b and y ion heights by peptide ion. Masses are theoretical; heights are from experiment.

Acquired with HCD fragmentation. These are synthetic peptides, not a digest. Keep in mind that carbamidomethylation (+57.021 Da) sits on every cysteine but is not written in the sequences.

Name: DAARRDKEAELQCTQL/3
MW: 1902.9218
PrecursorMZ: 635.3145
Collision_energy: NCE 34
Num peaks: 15
132.102 258 y1
187.071 70 b2
258.108 39 b3
260.160 98 y2
361.208 34 y3
407.220 45 b7^2
471.741 59 b8^2
507.260 94 b9^2
571.781 443 b10^2
628.323 496 b11^2
685.338 93 b6
692.352 999 b12^2
772.368 225 b13^2
822.892 175 b14^2
886.921 140 b15^2

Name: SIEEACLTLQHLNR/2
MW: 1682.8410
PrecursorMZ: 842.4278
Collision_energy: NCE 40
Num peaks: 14
175.119 719 y1
201.123 999 b2
289.162 273 y2
330.166 240 b3
402.246 332 y3
459.209 77 b4
539.305 450 y4
667.363 331 y5
780.448 413 y6
881.495 601 y7
994.579 407 y8
1154.610 476 y9
1225.647 330 y10
1354.690 102 y11

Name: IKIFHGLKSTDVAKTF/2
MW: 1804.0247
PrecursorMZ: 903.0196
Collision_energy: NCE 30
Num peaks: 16
166.086 305 y1
242.186 999 b2
267.134 414 y2
355.270 729 b3
395.229 637 y3
466.266 171 y4
555.314 111 y10^2
620.856 327 b11^2
639.398 790 b5
670.390 264 b12^2
696.419 353 b6
705.909 148 b13^2
769.956 266 b14^2
809.503 468 b7
820.480 271 b15^2
868.441 125 y8

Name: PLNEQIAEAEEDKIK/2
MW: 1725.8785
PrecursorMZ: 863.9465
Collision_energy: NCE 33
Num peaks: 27
147.113 109 y1
211.144 393 b2
260.197 160 y2
325.187 587 b3
388.292 221 y3
454.230 415 b4
503.319 179 y4
582.288 530 b5
632.361 179 y5
695.372 222 b6
758.878 129 y13^2
761.404 147 y6
766.409 73 b7
790.894 52 b14^2
832.441 317 y7
895.452 107 b8
961.484 304 y8
966.489 49 b9
1032.521 999 y9
1095.532 39 b10
1145.605 473 y10
1224.574 39 b11
1273.663 195 y11
1339.601 57 b12
1402.706 128 y12
1516.749 159 y13
1629.833 18 y14

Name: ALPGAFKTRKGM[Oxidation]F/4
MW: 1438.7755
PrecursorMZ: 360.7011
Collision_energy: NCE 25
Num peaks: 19
166.086 54 y1
185.128 90 b2
313.122 4 y2
343.205 18 b7^2
378.197 5 y6^2
386.874 5 y10^3
410.240 10 b5
419.225 999 y11^3
442.245 18 y7^2
456.920 7 y12^3
498.238 4 y4
515.779 31 y8^2
551.297 53 y9^2
557.308 6 b6
579.808 336 y10^2
628.334 29 y11^2
654.339 4 y5
755.387 18 y6
883.482 7 y7

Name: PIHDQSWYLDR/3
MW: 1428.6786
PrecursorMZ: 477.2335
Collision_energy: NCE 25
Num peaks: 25
175.119 90 y1
202.119 27 y3^2
211.144 13 b2
232.119 13 b4^2
283.650 133 y4^2
290.146 128 y2
296.148 134 b5^2
339.664 117 b6^2
348.203 29 b3
376.690 60 y5^2
403.230 634 y3
420.206 15 y6^2
432.704 220 b7^2
463.230 94 b4
484.235 8 y7^2
514.235 24 b8^2
566.293 999 y4
591.289 89 b5
610.278 39 y9^2
666.820 24 y10^2
678.321 297 b6
752.373 163 y5
839.405 70 y6
864.400 116 b7
1027.463 20 b8

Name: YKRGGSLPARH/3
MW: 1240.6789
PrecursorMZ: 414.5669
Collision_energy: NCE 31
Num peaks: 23
156.077 50 y1
240.638 544 y4^2
253.148 2 b4^2
281.658 8 b5^2
292.166 4 b2
297.180 11 y5^2
312.178 26 y2
325.174 31 b6^2
381.716 127 b7^2
383.215 165 y3
430.243 10 b8^2
448.267 14 b3
475.768 34 y9^2
480.268 999 y4
505.288 5 b4
539.815 93 y10^2
543.812 28 b10^2
562.310 39 b5
593.352 14 y5
649.342 93 b6
680.384 4 y6
762.426 106 b7
930.516 3 b9

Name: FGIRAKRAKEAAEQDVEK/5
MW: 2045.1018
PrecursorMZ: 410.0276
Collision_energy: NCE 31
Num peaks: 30
147.113 999 y1
188.116 65 y3^2
205.097 79 b2
237.645 13 b4^2
245.629 27 y4^2
276.155 778 y2
309.658 24 y5^2
318.181 8 b3
337.211 8 b6^2
343.554 11 b9^3
375.224 551 y3
386.568 79 b10^3
410.247 501 b11^3
415.261 30 b7^2
433.926 676 b12^3
450.780 25 b8^2
474.282 54 b4
476.941 526 b13^3
490.251 707 y4
514.827 106 b9^2
519.627 82 b14^3
545.319 54 b5
557.969 106 b15^3
579.349 192 b10^2
614.867 295 b11^2
618.309 63 y5
650.386 359 b12^2
714.907 156 b13^2
778.936 22 b14^2
836.450 16 b15^2

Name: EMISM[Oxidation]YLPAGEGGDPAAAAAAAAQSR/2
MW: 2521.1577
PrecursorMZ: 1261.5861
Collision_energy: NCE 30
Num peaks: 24
261.090 82 b2
262.151 75 y2
374.174 37 b3
390.210 95 y3
461.247 137 y4
532.284 137 y5
603.321 135 y6
608.242 46 b5
674.358 166 y7
745.395 175 y8
771.305 237 b6
816.432 156 y9
819.895 165 y19^2
876.437 43 y20^2
884.389 124 b7
887.469 97 y10
1055.559 999 y12
1170.586 26 y13
1227.608 74 y14
1284.629 232 y15
1413.672 38 y16
1470.693 185 y17
1638.783 771 y19
1751.867 26 y20

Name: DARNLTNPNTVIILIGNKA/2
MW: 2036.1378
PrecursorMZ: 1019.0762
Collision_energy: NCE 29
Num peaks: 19
218.150 272 y2
332.193 326 y3
389.214 839 y4
502.298 543 y5
549.270 381 b10^2
598.805 910 b11^2
615.382 590 y6
655.347 999 b12^2
711.889 926 b13^2
728.466 347 y7
768.431 262 b14^2
785.390 510 b7
841.551 206 y8
961.563 653 y18^2
996.486 469 b9
1196.602 453 b11
1309.686 399 b12
1422.770 397 b13
1535.854 241 b14

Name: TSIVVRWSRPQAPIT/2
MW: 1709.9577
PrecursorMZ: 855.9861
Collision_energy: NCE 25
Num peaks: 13
302.171 174 b3
330.202 524 y3
401.239 301 y4
626.351 721 y6
655.870 258 y11^2
656.409 305 b6
691.389 508 b12^2
782.452 289 y7
796.457 805 b14^2
805.462 999 y14^2
869.484 152 y8
1055.563 268 y9
1085.621 394 b9

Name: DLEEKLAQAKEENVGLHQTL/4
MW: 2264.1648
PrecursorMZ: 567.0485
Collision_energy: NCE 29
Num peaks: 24
132.102 999 y1
229.118 599 b2
233.150 196 y2
358.161 80 b3
361.208 100 y3
384.224 95 y7^2
498.267 222 y4
611.351 63 y5
628.330 102 b11^2
634.336 136 y11^2
635.662 166 b17^3
636.678 131 y17^3
668.373 958 y6
669.854 89 y12^2
678.348 179 b18^3
679.692 373 y18^3
692.851 191 b12^2
712.031 268 b19^3
728.383 186 b6
749.873 437 b13^2
769.402 169 y14^2
799.420 95 b7
884.460 84 b16^2
998.515 120 b9

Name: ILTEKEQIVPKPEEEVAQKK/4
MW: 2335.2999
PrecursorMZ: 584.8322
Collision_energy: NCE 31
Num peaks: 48
147.113 55 y1
227.175 176 b2
237.655 5 y4^2
275.208 42 y2
287.190 12 y5^2
328.223 8 b3
351.711 8 y6^2
353.189 9 y9^3
403.266 16 y3
416.232 3 y7^2
421.735 20 b7^2
428.238 13 y11^3
457.266 7 b4
461.261 10 y12^3
474.303 51 y4
478.277 13 b8^2
498.956 3 y13^3
529.280 206 y9^2
573.372 27 y5
576.337 13 b10^2
584.656 16 y15^3
593.327 32 y10^2
621.675 19 b16^3
627.354 143 y16^3
641.854 325 y11^2
670.369 62 y17^3
691.388 103 y12^2
702.414 26 y6
704.051 999 y18^3
714.403 6 b6
730.739 5 b19^3
741.746 404 y19^3
747.930 46 y13^2
811.959 41 y14^2
817.954 4 b14^2
831.457 24 y7
842.462 55 b7
876.481 84 y15^2
882.475 8 b15^2
932.009 7 b16^2
940.528 45 y16^2
955.546 28 b8
960.500 10 y8
1005.049 12 y17^2
1054.614 14 b9
1057.552 168 y9
1185.647 6 y10
1282.700 48 y11

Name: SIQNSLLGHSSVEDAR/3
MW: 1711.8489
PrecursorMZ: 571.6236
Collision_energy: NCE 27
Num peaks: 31
175.119 20 y1
201.123 402 b2
245.616 3 y4^2
246.156 394 y2
295.151 7 y5^2
329.182 99 b3
361.183 27 y3
382.183 5 y7^2
443.225 40 b4
450.712 58 y8^2
479.223 208 y9^2
490.226 51 y4
530.257 19 b5
535.765 225 y10^2
562.788 11 b11^2
589.294 33 y5
592.307 132 y11^2
635.823 241 y12^2
643.341 6 b6
676.326 63 y6
676.844 4 b13^2
692.844 662 y13^2
734.357 10 b14^2
756.874 999 y14^2
763.358 138 y7
813.416 9 y15^2
900.417 38 y8
957.438 119 y9
1070.522 48 y10
1183.607 11 y11
1270.639 9 y12